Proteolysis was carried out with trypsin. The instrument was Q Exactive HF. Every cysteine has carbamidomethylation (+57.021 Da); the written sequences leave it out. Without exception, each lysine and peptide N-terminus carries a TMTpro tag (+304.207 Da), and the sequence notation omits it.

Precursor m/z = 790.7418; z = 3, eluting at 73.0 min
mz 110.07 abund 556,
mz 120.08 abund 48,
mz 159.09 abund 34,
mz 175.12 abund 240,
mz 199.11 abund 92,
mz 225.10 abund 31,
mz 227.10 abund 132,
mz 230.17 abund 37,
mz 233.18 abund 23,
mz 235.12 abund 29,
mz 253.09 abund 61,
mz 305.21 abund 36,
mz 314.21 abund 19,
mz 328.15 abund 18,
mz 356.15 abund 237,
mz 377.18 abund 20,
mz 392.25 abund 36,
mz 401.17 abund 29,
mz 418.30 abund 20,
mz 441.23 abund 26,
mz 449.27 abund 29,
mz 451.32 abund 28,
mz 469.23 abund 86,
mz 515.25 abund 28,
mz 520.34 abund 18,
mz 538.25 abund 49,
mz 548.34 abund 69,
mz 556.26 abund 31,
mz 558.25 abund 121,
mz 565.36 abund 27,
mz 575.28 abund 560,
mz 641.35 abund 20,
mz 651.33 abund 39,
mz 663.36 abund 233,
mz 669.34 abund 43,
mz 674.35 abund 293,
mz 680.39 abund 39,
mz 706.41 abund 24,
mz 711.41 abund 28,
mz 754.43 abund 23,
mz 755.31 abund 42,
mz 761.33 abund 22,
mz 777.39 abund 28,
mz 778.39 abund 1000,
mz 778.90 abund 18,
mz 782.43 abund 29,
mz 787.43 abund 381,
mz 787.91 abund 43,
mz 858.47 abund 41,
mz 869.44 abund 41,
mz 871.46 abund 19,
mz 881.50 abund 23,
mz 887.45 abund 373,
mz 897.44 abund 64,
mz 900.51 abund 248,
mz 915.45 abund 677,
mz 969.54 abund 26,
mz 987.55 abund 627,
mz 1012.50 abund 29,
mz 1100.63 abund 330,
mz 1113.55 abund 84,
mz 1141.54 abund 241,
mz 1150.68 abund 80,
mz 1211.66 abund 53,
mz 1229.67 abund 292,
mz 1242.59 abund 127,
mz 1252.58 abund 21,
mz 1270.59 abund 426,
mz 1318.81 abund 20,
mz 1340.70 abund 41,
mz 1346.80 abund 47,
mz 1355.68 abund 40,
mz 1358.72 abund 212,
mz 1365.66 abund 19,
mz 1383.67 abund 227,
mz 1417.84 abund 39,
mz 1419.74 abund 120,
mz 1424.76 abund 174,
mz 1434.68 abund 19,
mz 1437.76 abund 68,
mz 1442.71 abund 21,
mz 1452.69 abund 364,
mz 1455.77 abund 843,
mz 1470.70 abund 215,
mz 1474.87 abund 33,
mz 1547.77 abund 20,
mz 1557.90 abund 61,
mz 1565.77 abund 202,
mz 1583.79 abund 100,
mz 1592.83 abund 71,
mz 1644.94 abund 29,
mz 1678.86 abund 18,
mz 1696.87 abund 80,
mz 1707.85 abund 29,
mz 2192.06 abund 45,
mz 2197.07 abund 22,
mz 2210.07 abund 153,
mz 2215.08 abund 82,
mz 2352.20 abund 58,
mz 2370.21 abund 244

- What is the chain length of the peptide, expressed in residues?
  19 residues.

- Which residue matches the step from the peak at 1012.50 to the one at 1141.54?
  The separation is 129.04, consistent with glutamate (E) at residue mass 129.04.

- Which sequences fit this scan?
  1. SGVDDHPEELSLLVPTSDR (confidence 99%)

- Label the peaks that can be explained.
  110.07: imm H
175.12: y(1)
199.11: int. PT
225.10: int. DH-CO
227.10: int. PE
235.12: int. HP
253.09: int. DH
305.21: intact tag
314.21: int. LSL
356.15: int. PEE
377.18: y(3)
392.25: b(1)
401.17: int. PTSD
449.27: b(2)
469.23: int. PEEL
520.34: a(3)
548.34: b(3)
556.26: int. PEELS
558.25: y(5)-NH3
575.28: y(5)
663.36: b(4)
669.34: int. PEELSL
674.35: y(6)
778.39: b(5)
787.43: y(7)
787.91: y(14)-H2O²⁺
887.45: a(6)
897.44: b(6)-H2O
900.51: y(8)
915.45: b(6)
969.54: y(9)-H2O
987.55: y(9)
1012.50: b(7)
1100.63: y(10)
1113.55: a(8)
1141.54: b(8)
1211.66: y(11)-H2O
1229.67: y(11)
1242.59: a(9)
1252.58: b(9)-H2O
1270.59: b(9)
1340.70: y(12)-H2O
1355.68: a(10)
1358.72: y(12)
1365.66: b(10)-H2O
1383.67: b(10)
1437.76: y(13)-H2O
1442.71: a(11)
1452.69: b(11)-H2O
1455.77: y(13)
1470.70: b(11)
1565.77: b(12)-H2O
1583.79: b(12)
1592.83: y(14)
1678.86: b(13)-H2O
1696.87: b(13)
1707.85: y(15)
2370.21: parent